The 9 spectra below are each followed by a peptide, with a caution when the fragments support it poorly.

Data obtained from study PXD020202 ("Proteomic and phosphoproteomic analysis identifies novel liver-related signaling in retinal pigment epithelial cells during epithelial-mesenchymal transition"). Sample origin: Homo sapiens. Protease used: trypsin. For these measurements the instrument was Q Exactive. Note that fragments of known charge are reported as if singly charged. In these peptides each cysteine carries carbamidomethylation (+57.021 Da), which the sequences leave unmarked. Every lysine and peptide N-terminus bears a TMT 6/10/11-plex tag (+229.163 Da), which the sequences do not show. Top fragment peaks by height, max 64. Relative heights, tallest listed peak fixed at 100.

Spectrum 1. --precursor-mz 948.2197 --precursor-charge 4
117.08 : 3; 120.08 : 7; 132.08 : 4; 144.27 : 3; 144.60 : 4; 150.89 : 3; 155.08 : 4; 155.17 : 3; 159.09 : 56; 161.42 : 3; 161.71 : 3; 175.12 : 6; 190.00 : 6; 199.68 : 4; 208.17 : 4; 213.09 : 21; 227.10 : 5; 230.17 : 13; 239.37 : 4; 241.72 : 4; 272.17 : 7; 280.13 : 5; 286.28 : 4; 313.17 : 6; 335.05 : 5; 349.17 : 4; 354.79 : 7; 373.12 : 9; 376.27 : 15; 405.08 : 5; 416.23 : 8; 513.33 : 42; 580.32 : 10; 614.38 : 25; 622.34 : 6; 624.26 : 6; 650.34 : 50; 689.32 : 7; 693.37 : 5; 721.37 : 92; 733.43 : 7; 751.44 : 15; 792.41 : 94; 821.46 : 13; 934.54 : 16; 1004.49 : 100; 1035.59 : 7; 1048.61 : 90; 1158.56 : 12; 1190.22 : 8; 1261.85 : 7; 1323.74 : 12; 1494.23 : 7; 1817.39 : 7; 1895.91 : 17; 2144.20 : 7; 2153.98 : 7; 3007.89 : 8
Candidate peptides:
  GEFSAAPDPGWPDCFNSGVFVFQPSLHTHK	high
Share of listed intensity explained: 76%; Backbone bonds with an ion: 12 of 29
Labelled peaks: imm. F (120.08), PG internal (155.08), imm. W (159.09), PD internal (213.09), whole tag (230.17), PDC internal (373.12), y1 (376.27), b2 (416.23), y2 (513.33), y8-NH3++ (580.32), y3 (614.38), a4 (622.34), b4 (650.34), a5 (693.37), b5 (721.37), y4-H2O (733.43), y4 (751.44), b6 (792.41), b8 (1004.49), y7 (1048.61), b10 (1158.56), y9 (1323.74)

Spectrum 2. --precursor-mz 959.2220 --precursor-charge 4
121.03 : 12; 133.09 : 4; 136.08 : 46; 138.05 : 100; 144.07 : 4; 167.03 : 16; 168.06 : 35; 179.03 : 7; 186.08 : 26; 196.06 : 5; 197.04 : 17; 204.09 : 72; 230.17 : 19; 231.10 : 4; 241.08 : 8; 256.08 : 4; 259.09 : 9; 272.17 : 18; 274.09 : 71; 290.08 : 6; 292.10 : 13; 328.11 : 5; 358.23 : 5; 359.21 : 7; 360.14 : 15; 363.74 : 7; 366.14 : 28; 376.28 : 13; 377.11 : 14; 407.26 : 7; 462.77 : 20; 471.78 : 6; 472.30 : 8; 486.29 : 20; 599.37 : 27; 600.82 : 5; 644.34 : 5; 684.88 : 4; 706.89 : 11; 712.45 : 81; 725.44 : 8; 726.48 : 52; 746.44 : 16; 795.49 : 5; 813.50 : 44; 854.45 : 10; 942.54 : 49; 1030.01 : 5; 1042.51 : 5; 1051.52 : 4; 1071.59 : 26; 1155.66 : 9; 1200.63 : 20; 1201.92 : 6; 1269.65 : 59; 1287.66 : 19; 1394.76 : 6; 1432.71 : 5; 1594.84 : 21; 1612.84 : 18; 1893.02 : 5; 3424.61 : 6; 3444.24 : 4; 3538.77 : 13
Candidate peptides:
  QQLLTEEESYALSCEIEAAADASTTS[+79.9663]PKPR	very high
Share of listed intensity explained: 50%; Backbone bonds with an ion: 11 of 29
Labelled peaks: imm. Y (136.08), whole tag (230.17), TE internal (231.10), EE-H2O internal (241.08), EE internal (259.09), y2 (272.17), CE internal (290.08), b1 (358.23), TEE internal (360.14), y4++ (363.74), SCE internal (377.11), b2 (486.29), b3 (599.37), y12-H3PO4++ (706.89), b4 (712.45), y4 (726.48), b5-H2O (795.49), b5 (813.50), b6 (942.54), y18-H3PO4++ (1051.52), b7 (1071.59), y9-H3PO4 (1155.66), b8 (1200.63), b9-H2O (1269.65), b9 (1287.66), b10-H2O (1432.71), y14-H3PO4 (1612.84)

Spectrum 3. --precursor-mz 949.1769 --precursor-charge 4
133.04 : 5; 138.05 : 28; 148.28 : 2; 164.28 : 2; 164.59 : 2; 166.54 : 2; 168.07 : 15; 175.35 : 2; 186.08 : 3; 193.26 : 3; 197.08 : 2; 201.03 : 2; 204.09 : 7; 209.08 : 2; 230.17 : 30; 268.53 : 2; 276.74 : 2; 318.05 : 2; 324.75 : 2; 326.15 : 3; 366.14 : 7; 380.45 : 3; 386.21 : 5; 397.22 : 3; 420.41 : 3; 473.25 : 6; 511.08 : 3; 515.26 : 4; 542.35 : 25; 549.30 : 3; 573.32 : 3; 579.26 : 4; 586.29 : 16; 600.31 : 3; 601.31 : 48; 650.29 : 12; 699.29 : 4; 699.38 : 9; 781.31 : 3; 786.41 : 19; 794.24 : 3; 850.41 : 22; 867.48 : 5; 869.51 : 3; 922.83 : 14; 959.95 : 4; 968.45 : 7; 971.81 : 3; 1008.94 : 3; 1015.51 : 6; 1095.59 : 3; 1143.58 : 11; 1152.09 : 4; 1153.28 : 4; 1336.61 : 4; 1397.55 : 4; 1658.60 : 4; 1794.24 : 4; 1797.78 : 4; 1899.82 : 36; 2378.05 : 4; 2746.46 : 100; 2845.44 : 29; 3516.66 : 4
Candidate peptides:
  SSS[+79.9663]QPSSCCSDPSKPGGNVEGATQSLAEQM[+15.9949]R	very low
  SS[+79.9663]SQPSSCCSDPSKPGGNVEGATQSLAEQM[+15.9949]R	very low
  S[+79.9663]SSQPSSCCSDPSKPGGNVEGATQSLAEQM[+15.9949]R	very low
The fragments leave the site open.
Labelled peaks, taking the likeliest candidate: imm. C(cam) (133.04), whole tag (230.17), y3-CH4SO (386.21), b3-H3PO4 (473.25), y4-CH4SO (515.26), y4 (579.26), y5-CH4SO (586.29), b4-H3PO4 (601.31), y5 (650.29), b4 (699.29), y6-CH4SO (699.38), y7-CH4SO (786.41), y7 (850.41), b14-H3PO4++ (968.45), y9-CH4SO (1015.51), y11-CH4SO (1143.58), y12 (1336.61), b13-H2O (1658.60)

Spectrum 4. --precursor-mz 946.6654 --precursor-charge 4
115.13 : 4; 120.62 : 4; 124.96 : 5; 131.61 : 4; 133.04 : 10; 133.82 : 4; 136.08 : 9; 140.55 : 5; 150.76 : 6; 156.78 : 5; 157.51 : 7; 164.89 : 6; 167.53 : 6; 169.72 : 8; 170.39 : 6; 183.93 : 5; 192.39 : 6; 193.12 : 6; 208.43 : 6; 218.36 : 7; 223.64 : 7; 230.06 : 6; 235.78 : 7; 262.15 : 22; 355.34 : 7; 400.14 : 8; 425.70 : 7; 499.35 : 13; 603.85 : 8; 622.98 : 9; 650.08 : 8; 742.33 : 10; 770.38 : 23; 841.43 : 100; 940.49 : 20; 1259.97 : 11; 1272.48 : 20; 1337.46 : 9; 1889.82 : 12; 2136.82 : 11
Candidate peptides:
  AGAPDEAVCGENVSQIYCALLGCM[+15.9949]DDYTTDSR	low
Labelled peaks: imm. C(cam) (133.04), imm. Y (136.08), y2 (262.15), y6 (742.33), b6 (770.38), b7 (841.43), b8 (940.49), y11-CH4SO (1272.48)

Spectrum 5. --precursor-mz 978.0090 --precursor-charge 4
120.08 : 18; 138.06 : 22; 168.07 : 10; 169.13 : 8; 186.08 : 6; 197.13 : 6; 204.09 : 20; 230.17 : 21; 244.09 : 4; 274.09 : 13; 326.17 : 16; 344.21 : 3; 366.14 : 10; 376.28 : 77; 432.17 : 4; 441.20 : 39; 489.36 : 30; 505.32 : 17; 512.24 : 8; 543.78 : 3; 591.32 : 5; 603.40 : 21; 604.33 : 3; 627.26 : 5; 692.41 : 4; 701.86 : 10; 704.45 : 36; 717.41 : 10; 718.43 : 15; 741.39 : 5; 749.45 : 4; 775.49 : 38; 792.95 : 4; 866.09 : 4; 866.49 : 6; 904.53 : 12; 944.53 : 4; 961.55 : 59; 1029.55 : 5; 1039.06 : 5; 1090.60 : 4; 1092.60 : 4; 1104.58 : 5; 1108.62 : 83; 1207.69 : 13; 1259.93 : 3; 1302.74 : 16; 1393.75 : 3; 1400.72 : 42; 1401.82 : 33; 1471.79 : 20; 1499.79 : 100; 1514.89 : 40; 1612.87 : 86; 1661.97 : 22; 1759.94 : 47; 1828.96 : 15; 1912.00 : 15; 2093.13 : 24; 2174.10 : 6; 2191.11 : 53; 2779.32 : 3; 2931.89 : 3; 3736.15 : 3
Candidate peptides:
  KSSTGS[+79.9663]ISNVLFSTQDPVEDAVFGEATNLK	low
  KSS[+79.9663]TGSISNVLFSTQDPVEDAVFGEATNLK	very low
  KSST[+79.9663]GSISNVLFSTQDPVEDAVFGEATNLK	very low
  KS[+79.9663]STGSISNVLFSTQDPVEDAVFGEATNLK	very low
The fragments leave the site open.
Labelled peaks, taking the likeliest candidate: imm. F (120.08), PV-CO internal (169.13), PV internal (197.13), whole tag (230.17), QD internal (244.09), PVE internal (326.17), y4-NH3++ (344.21), y1 (376.28), STQD internal (432.17), DPVE internal (441.20), y2 (489.36), PVEDA internal (512.24), b6++ (543.78), b7-H2O++ (591.32), y3 (603.40), y4 (704.45), b10-H2O++ (741.39), y5 (775.49), y6 (904.53), y7-NH3 (944.53), y7 (961.55), y8-H2O (1090.60), y8 (1108.62), y9 (1207.69), b9-H3PO4 (1302.74), y11 (1393.75), b9 (1400.72), b10-H3PO4 (1401.82), a10 (1471.79), b10 (1499.79), b11-H3PO4 (1514.89), b11 (1612.87), b12-H3PO4 (1661.97), b12 (1759.94), b13-H2O (1828.96), b16-H3PO4 (2093.13), b16 (2191.11)

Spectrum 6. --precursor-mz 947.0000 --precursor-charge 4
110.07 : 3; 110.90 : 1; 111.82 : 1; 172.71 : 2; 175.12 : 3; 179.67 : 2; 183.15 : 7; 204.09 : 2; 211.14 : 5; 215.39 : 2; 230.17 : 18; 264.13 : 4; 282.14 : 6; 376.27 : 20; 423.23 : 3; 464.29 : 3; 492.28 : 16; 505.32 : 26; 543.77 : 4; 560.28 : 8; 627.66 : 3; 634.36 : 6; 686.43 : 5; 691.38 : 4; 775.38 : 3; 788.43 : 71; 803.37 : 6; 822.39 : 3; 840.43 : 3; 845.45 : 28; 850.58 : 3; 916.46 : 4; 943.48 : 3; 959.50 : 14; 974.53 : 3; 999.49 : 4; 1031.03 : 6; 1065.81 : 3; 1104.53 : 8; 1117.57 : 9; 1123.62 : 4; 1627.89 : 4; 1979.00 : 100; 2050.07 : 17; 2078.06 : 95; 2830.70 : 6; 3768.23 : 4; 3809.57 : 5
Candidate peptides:
  SQDGGELTSPALGLASHQVPPSPLVSANGPGEEK	high
Share of listed intensity explained: 87%; Backbone bonds with an ion: 14 of 33
Labelled peaks: imm. H (110.07), PL-CO internal (183.15), PL internal (211.14), whole tag (230.17), PPS-H2O internal (264.13), PPS internal (282.14), y1 (376.27), y6++ (423.23), PPSPL internal (492.28), y2 (505.32), b3 (560.28), y3 (634.36), y4 (691.38), y5 (788.43), b6 (803.37), y6 (845.45), b7 (916.46), y7 (959.50), b8-H2O (999.49), b19-NH3++ (1031.03), b9 (1104.53), y9 (1117.57), b18 (1979.00), a19 (2050.07), b19 (2078.06)

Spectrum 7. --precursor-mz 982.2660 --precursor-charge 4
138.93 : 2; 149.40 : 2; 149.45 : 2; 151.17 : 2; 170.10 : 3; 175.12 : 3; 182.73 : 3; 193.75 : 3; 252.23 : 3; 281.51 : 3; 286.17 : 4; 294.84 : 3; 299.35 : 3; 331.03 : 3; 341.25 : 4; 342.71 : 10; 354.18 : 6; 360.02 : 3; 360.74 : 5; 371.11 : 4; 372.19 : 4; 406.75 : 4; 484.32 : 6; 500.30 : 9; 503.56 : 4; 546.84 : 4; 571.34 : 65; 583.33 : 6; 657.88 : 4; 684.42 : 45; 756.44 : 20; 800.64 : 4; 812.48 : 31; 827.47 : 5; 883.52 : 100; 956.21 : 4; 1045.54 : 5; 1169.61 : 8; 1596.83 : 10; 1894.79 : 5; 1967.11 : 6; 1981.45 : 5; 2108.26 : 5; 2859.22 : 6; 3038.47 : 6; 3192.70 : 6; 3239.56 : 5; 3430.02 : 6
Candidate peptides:
  AQAALQAVNSVQSGNLALAASAAAVDAGMAM[+15.9949]AGQSPVLR	high
Share of listed intensity explained: 65%; Backbone bonds with an ion: 10 of 38
Labelled peaks: y1 (175.12), AVNS internal (372.19), y4 (484.32), b3 (500.30), b4 (571.34), b5 (684.42), y7 (756.44), b6 (812.48), y8 (827.47), b7 (883.52), y10 (1045.54), y12-CH4SO (1169.61)

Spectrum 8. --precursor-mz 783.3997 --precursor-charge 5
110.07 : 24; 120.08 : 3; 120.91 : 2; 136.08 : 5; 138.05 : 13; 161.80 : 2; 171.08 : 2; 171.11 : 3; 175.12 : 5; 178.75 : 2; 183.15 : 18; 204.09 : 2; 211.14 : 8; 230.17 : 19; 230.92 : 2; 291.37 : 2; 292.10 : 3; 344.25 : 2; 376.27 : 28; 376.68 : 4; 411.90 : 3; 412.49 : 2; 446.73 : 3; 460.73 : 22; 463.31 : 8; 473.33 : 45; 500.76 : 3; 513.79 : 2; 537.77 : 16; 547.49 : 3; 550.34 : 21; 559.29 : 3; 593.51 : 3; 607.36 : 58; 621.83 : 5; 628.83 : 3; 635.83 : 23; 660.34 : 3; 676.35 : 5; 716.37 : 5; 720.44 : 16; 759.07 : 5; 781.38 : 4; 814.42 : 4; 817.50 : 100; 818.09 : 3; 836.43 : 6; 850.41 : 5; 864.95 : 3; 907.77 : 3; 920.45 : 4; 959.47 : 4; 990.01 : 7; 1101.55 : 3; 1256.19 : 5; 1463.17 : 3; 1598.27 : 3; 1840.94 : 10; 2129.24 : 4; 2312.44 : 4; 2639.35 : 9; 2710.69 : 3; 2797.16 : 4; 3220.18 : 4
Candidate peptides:
  RAS[+79.9663]AGPAPGPVVTAEGLHPSLPS[+79.9663]PTGNSTPLGSSK	low
  RAS[+79.9663]AGPAPGPVVTAEGLHPSLPSPTGNST[+79.9663]PLGSSK	very low
  RAS[+79.9663]AGPAPGPVVTAEGLHPS[+79.9663]LPSPTGNSTPLGSSK	very low
  RAS[+79.9663]AGPAPGPVVTAEGLHPSLPSPTGNS[+79.9663]TPLGSSK	very low
The fragments leave the site open.
Labelled peaks, taking the likeliest candidate: imm. H (110.07), GL internal (171.11), LP-CO internal (183.15), LP internal (211.14), whole tag (230.17), y1 (376.27), b5++ (376.68), b7++ (460.73), y2 (463.31), b9++ (537.77), y3 (550.34), y4 (607.36), b11++ (635.83), y5 (720.44), b21+++ (759.07), y6 (817.50), b7 (920.45), y17-H2O++ (959.47), b17 (1840.94), b25-H3PO4 (2639.35)

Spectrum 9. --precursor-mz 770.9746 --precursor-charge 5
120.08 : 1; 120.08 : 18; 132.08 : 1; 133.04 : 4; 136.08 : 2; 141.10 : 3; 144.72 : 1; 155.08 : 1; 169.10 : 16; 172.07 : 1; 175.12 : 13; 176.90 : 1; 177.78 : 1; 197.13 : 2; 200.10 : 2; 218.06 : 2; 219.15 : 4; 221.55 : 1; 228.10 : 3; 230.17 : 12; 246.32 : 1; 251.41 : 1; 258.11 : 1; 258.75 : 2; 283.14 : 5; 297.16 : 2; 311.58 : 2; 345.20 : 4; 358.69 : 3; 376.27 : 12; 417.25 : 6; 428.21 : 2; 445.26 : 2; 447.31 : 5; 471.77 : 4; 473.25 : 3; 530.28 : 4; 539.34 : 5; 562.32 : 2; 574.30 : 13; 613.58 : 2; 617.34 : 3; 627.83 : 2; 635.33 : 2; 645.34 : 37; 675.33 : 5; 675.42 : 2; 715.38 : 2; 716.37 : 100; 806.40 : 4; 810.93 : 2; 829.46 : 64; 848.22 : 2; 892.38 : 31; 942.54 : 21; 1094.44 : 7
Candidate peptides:
  DQTAALLNSAGLGAADLFVLPANCGSSDGCEELER	high
Share of listed intensity explained: 81%; Backbone bonds with an ion: 12 of 34
Labelled peaks: imm. F (120.08), imm. C(cam) (133.04), PA-CO internal (141.10), PA internal (169.10), y1 (175.12), GAA internal (200.10), CG internal (218.06), whole tag (230.17), AAD internal (258.11), PAN internal (283.14), b1 (345.20), y3 (417.25), a2 (445.26), b2 (473.25), b3 (574.30), a4 (617.34), b4 (645.34), y5 (675.33), b5 (716.37), b6 (829.46), y7 (892.38), b7 (942.54), y9 (1094.44)